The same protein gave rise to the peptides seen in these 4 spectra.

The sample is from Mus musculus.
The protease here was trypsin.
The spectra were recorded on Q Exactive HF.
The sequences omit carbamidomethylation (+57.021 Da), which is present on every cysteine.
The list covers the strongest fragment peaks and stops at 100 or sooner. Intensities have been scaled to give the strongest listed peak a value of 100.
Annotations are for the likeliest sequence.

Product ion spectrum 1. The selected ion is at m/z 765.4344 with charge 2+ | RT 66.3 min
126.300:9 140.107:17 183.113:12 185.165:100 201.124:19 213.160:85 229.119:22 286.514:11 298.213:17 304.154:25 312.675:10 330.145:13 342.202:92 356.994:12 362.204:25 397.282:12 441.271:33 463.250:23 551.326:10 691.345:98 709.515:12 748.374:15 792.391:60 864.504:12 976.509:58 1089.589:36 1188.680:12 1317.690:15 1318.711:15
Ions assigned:
a(2) 185.165
y(6) 691.345
b(3) 342.202
b(2) 213.160
y(7) 792.391
y(8) 976.509
y(9) 1089.589
b(4) 441.271
y(3) 362.204
y(4) 463.250
internal VE 229.119
internal VE-CO 201.124
internal IK[Propionyl] 298.213
internal TPM 330.145
internal VIK[Propionyl] 397.282
Plausible peptides:
1. LVEVIK[Propionyl]TPMTSQK (fairly confident, 90%)

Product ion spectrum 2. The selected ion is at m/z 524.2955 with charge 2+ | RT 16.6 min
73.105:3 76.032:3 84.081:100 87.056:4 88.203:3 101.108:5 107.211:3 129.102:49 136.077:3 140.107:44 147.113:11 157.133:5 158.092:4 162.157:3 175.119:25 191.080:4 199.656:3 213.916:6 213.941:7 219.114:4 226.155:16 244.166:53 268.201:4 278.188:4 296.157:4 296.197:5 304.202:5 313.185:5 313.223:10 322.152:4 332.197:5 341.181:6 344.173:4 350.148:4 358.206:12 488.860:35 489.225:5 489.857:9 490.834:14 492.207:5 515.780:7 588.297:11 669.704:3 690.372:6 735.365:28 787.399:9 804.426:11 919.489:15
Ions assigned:
immonium K-NH3 84.081
y(2) 244.166
y(1)-H2O 129.102
y(6) 735.365
y(2)-H2O 226.155
y(7) 919.489
y(3) 358.206
b(6) 804.426
y(5) 588.297
y(1) 147.113
b(2) 313.223
b(6)-NH3 787.399
prec-NH3^2 515.780
b(5) 690.372
y(3)-NH3 341.181
a(1) 101.108
b(2)-NH3 296.197
internal FTEN 492.207
immonium N 87.056
Plausible peptides:
1. KK[Propionyl]FTENPK (fairly confident, 90%)

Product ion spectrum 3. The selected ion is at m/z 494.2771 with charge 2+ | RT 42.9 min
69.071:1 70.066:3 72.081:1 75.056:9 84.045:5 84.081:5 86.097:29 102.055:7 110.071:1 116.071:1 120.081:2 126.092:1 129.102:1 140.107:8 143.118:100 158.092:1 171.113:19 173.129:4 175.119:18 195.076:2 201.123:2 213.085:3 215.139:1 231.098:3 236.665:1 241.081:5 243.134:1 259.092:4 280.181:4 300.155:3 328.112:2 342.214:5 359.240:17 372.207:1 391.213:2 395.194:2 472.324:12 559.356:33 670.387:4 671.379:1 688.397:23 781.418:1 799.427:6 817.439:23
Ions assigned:
a(2) 143.118
y(4) 559.356
immonium L/I 86.097
y(6) 817.439
y(5) 688.397
b(2) 171.113
y(1) 175.119
y(2) 359.240
y(3) 472.324
immonium E 102.055
y(6)-H2O 799.427
internal EE-H2O 241.081
y(2)-NH3 342.214
immonium E-H2O 84.045
internal SL-CO 173.129
y(4)^2 280.181
internal EE 259.092
y(5)-H2O 670.387
internal EE-CO 231.098
b(3) 300.155
internal SL 201.123
y(1)-NH3 158.092
internal IE 243.134
internal IE-CO 215.139
Plausible peptides:
1. GIEESLK[Propionyl]R (fairly confident, 90%)

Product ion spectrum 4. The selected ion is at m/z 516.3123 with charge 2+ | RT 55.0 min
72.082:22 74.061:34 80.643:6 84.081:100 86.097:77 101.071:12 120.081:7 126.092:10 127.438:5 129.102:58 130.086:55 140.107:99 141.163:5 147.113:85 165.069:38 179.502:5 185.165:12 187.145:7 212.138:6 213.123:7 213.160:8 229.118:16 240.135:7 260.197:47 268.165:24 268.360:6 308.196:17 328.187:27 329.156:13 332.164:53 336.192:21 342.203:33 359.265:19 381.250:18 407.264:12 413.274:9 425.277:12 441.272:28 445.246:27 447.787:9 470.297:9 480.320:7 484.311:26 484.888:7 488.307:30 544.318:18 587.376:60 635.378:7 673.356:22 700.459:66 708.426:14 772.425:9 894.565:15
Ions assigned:
immonium K-NH3 84.081
y(1) 147.113
immonium L/I 86.097
y(6) 700.459
y(5) 587.376
y(1)-H2O 129.102
y(1)-NH3 130.086
b(2) 332.164
y(2) 260.197
internal LVE 342.203
y(4) 488.307
internal LVEV 441.272
internal VEV 328.187
b(3) 445.246
prec-CH4SO^2 484.311
b(2)-CH4SO 268.165
immonium V 72.082
b(5) 673.356
y(3) 359.265
b(3)-CH4SO 381.250
b(4) 544.318
internal VE 229.118
b(6)-CH4SO 708.426
internal LV-CO 185.165
y(4)-H2O 470.297
b(6) 772.425
internal LV 213.160
b(4)-CH4SO 480.320
Plausible peptides:
1. M[Oxidation]K[Propionyl]LVEVIK (fairly confident, 90%)

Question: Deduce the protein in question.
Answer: Hydroxyacyl-coenzyme A dehydrogenase, mitochondrial (Hadh, Q61425).

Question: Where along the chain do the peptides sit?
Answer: GIEESLKR (69-76), KKFTENPK (80-87), MKLVEVIK (178-185), LVEVIKTPMTSQK (180-192).

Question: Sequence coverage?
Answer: 10% (31 of 314 residues).